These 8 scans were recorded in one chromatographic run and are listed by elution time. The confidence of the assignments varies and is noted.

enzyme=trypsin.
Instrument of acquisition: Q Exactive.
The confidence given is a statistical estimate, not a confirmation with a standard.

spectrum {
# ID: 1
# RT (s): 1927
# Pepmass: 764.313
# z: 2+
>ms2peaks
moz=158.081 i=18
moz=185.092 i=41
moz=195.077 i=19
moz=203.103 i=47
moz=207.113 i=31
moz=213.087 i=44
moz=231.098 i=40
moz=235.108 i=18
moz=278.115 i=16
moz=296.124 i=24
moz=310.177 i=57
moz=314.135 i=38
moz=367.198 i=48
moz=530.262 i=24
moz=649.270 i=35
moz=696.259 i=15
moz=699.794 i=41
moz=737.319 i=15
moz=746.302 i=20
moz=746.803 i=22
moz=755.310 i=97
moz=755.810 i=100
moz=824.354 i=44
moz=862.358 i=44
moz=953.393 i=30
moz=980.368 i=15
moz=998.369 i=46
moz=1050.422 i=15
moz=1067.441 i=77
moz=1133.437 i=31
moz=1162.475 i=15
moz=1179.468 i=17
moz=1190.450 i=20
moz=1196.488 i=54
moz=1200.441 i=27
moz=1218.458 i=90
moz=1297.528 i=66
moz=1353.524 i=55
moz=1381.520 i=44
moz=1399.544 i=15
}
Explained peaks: none made
Rank 1: no peptide assigned

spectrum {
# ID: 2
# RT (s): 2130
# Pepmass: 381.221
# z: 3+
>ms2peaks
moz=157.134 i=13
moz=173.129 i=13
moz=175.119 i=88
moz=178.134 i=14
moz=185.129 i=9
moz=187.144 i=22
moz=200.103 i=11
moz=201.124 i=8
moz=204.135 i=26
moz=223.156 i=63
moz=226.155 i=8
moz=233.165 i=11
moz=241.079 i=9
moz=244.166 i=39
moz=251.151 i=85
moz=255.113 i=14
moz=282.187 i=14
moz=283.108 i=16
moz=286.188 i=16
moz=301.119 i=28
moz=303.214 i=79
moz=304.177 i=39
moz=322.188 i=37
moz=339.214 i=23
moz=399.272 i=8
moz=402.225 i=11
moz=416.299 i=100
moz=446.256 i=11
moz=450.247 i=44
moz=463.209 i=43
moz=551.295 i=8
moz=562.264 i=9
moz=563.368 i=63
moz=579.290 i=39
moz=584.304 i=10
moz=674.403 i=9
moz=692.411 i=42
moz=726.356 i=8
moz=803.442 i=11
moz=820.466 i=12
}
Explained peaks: none made
Rank 1: not identified

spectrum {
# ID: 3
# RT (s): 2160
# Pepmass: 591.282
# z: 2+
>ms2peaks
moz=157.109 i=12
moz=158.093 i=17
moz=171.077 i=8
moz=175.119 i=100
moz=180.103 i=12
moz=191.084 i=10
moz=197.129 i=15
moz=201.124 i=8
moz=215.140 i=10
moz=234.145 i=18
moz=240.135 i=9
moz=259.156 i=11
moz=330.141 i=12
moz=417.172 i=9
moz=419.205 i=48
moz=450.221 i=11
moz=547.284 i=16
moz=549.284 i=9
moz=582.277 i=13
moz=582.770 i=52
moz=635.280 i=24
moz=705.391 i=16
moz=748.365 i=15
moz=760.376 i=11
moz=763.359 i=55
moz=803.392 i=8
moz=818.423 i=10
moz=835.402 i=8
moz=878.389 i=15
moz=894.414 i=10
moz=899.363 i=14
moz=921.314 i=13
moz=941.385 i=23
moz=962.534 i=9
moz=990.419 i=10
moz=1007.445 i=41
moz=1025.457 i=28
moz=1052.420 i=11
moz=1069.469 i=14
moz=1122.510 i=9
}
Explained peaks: none made
Rank 1: not identified

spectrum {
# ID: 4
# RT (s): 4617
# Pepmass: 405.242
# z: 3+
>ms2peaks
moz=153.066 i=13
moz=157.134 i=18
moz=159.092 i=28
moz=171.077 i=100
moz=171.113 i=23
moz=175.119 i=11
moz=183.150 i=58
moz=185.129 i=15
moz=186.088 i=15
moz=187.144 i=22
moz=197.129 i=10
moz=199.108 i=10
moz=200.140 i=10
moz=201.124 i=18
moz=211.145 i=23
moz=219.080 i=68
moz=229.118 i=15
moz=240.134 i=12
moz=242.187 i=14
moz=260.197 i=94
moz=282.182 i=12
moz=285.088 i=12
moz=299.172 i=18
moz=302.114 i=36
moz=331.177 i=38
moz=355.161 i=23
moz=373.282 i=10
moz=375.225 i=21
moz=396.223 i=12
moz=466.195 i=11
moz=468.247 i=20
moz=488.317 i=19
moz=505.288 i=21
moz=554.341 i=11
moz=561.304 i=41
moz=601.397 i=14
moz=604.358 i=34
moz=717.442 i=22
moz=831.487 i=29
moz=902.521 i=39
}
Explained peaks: 902.521 -> y7; 331.177 -> y2-H2O; 604.358 -> y4; 831.487 -> y6; 159.092 -> imm(W); 171.113 -> a2; 717.442 -> y5; 505.288 -> y3; 299.172 -> internal LAN; 282.182 -> internal PLA; 396.223 -> internal PLAN; 199.108 -> b2
Rank 1: TPLANLVRW[Oxidation]K 0.75; none of these 0.25

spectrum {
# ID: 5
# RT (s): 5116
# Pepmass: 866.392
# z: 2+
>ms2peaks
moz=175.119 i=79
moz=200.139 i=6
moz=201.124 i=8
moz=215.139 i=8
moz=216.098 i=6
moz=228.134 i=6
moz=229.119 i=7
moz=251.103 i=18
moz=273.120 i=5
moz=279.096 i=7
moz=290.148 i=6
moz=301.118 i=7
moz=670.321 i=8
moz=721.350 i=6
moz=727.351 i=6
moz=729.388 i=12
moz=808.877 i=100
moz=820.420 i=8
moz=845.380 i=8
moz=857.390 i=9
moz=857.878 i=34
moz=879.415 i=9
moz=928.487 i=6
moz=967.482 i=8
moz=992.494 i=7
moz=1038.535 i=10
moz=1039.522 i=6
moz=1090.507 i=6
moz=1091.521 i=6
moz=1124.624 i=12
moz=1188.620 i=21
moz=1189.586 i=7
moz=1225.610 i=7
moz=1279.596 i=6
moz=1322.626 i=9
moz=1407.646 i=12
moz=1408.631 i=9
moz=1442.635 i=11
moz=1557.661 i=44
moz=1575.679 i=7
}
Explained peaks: none made
Rank 1: none found

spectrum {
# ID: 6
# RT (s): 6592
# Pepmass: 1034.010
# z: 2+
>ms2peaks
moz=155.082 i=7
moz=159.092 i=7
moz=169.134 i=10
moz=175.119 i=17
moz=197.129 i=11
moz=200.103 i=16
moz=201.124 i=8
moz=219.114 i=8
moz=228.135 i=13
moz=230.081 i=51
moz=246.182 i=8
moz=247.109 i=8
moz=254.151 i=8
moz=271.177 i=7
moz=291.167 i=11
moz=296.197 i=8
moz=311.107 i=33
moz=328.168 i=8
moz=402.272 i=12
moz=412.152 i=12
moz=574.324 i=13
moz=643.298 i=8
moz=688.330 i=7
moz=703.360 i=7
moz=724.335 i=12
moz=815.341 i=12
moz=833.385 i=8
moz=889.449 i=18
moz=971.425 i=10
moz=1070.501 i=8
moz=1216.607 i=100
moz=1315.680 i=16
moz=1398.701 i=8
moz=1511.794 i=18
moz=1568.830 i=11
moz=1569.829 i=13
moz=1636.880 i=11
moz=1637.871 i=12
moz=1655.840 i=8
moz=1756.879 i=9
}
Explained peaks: 1216.607 -> y11; 311.107 -> b2; 889.449 -> y8; 1511.794 -> y14; 1315.680 -> y12; 1569.829 -> y15 13C; 574.324 -> y6; 412.152 -> b3; 402.272 -> y4; 197.129 -> internal PV; 1568.830 -> y15; 169.134 -> internal PV-CO; 1756.879 -> y17; 247.109 -> b2-CH4SO; 254.151 -> internal GPV; 246.182 -> y2; 833.385 -> b8-H2O; 328.168 -> internal VPM; 1655.840 -> y16; 296.197 -> internal PVV; 155.082 -> internal GP; 703.360 -> y7; 688.330 -> b7-CH4SO; 159.092 -> imm(W)
Rank 1: YM[Oxidation]TSGPVVPMVWEGDGVVK 0.99
Specificity: one end was not made by the enzyme

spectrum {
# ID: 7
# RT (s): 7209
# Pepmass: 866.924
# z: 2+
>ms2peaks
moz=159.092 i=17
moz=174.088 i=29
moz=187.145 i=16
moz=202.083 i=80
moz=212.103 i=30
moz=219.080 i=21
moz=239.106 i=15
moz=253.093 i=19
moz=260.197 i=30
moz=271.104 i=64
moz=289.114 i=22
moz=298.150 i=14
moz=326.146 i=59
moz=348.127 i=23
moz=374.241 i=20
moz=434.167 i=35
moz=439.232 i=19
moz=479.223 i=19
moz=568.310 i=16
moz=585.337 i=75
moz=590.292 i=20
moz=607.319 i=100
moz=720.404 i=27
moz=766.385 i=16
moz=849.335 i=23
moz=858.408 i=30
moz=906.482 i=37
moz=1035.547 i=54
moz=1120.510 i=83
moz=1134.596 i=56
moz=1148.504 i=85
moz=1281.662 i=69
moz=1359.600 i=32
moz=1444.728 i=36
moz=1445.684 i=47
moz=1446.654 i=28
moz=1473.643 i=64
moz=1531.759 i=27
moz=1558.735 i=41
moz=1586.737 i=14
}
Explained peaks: 1148.504 -> b9; 1120.510 -> a9; 202.083 -> b2; 585.337 -> y5; 1281.662 -> y10; 271.104 -> b3-H2O; 1473.643 -> b12; 326.146 -> internal PNN; 1134.596 -> y9; 1558.735 -> a13; 1444.728 -> y11; 434.167 -> b4-H2O; 1359.600 -> b11; 260.197 -> y2; 212.103 -> internal PN; 858.408 -> prec-NH3++; 174.088 -> a2; 1531.759 -> y12; 849.335 -> b7; 289.114 -> b3; 374.241 -> y3; 439.232 -> internal IPNN; 159.092 -> imm(W); 568.310 -> y5-NH3; 766.385 -> y12++; 1586.737 -> b13
Rank 1: NSSYFVEWIPNNIK plus a sodium ion in place of a proton (+21.982 Da), site not determined 0.90

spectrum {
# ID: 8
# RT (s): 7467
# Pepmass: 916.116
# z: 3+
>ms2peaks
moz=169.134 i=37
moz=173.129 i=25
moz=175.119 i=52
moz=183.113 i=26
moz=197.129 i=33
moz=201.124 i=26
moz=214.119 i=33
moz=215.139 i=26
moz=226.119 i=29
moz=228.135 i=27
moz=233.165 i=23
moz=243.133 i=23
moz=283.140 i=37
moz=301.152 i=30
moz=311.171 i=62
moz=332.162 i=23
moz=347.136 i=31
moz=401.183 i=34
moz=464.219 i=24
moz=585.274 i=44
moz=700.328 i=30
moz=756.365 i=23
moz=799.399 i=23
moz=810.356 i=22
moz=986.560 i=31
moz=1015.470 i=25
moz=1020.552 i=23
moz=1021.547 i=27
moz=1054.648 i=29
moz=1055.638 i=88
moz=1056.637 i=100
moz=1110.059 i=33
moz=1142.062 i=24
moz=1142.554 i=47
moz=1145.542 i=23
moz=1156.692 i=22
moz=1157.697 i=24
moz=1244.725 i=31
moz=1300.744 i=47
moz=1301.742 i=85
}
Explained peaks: 175.119 -> y1; 1142.554 -> y19++ 13C; 283.140 -> b4-H2O; 214.119 -> b3; 1110.059 -> y19-CH4SO++; 301.152 -> b4; 1142.062 -> y19++; 464.219 -> b5; 756.365 -> y6
Rank 1: GGVSYPVNIATSGVYHWW[Oxidation]YTIGM[Oxidation]R 0.15; GGVSYPVNIATSGVYHW[Oxidation]WYTIGM[Oxidation]R 0.15; GGVSYPVNIATSGVYH[Oxidation]WWYTIGM[Oxidation]R 0.05; none of these 0.65
These differ only in where the modification sits.